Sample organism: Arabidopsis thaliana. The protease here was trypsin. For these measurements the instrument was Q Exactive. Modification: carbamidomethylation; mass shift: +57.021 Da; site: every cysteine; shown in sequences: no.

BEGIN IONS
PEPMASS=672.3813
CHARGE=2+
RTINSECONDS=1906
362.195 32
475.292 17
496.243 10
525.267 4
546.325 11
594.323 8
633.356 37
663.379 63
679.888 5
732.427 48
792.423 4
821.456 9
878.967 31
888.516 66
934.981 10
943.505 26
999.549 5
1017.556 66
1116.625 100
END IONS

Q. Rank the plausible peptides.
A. QVVEGVVSAIGASK (99%)

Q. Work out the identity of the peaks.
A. y5 at 475.292 | y6 at 546.325 | y7 at 633.356 | y8 at 732.427 | y10 at 888.516 | y11 at 1017.556 | y12 at 1116.625 | y11-H2O at 999.549 | b5-NH3 at 496.243 | b6-H2O at 594.323 | prec-H2O++ at 663.379